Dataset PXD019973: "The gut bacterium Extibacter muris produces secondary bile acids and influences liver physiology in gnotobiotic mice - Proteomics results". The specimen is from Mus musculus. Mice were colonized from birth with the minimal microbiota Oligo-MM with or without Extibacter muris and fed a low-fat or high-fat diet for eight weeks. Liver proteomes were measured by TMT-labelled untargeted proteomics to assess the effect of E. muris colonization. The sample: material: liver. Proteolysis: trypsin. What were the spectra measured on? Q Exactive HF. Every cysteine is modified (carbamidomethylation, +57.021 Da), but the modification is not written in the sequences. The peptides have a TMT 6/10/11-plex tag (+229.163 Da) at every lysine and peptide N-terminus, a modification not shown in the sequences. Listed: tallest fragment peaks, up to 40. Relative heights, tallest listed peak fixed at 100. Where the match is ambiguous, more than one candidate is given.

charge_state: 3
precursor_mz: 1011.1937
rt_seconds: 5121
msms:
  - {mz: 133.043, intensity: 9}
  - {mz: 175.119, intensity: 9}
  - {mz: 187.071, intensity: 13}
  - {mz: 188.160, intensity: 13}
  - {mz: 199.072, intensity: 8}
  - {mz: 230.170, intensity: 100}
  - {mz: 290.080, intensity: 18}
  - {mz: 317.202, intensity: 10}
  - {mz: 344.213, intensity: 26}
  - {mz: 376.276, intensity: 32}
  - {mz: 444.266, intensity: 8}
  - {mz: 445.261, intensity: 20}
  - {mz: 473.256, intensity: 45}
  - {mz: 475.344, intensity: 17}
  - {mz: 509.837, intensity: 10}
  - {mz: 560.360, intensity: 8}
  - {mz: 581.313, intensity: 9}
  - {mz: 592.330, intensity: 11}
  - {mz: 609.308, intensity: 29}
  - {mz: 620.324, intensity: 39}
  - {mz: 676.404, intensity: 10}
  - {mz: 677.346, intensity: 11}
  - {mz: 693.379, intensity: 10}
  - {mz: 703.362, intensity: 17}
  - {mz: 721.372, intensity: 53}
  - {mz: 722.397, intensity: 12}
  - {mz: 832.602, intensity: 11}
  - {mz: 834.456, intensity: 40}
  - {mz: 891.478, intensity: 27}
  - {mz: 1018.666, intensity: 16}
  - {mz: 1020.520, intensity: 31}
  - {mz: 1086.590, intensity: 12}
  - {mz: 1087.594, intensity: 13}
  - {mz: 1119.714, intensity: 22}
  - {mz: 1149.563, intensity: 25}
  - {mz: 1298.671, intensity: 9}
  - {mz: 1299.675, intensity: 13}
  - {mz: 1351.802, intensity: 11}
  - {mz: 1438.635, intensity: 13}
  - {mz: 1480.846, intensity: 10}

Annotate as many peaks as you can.
376.276  y1
475.344  y2
832.602  y3
1018.666  y5
509.837  y5++
1119.714  y6
560.360  y6++
1351.802  y8
676.404  y8++
1480.846  y9
344.213  b1
473.256  b2
620.324  b3
721.372  b4
834.456  b5
891.478  b6
1020.520  b7
1149.563  b8
1438.635  b10
703.362  b4-H2O
445.261  a2
592.330  a3
693.379  a4
187.071  GE internal
290.080  EC internal
133.043  C(cam) immonium
230.170  intact tag

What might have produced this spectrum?
1) NEFTLGEECELETMTGEKVK: secure